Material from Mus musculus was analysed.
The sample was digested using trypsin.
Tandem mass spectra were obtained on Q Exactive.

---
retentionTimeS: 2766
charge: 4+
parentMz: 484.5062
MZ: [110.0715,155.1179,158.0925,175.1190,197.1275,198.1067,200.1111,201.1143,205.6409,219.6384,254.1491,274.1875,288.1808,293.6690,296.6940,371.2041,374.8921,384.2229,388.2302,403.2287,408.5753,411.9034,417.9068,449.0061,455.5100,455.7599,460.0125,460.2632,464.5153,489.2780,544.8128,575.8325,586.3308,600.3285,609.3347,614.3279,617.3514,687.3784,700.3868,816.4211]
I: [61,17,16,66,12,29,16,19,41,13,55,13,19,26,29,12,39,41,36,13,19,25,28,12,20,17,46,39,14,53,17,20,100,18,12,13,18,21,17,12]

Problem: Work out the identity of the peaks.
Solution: 586.33 (y5+); 175.12 (y1+); 110.07 (immonium H); 254.15 (b3-H3PO4++); 489.28 (y4+); 460.01 (precursor-H3PO4++++); 460.26 (precursor-H3PO4++++ isotope); 388.23 (y3+); 293.67 (y5++); 687.38 (y6+); 575.83 (b7-H3PO4++); 600.33 (y9-H2O++); 700.39 (y11-H3PO4++); 544.81 (y8++); 158.09 (y1-NH3+); 219.64 (b2++); 274.19 (y2+); 609.33 (y9++); 816.42 (y7+); 371.20 (y3-NH3+)

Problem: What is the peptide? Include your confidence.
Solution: (+144.10)-RHS(+79.97)IEK(+144.10)ETPTNVR
Match probability: 99%

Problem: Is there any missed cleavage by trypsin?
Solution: 2; cleavage was missed after R1 and K6.

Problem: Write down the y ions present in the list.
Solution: y1, y2, y3, y4, y5, y6, y7, y8 and y9.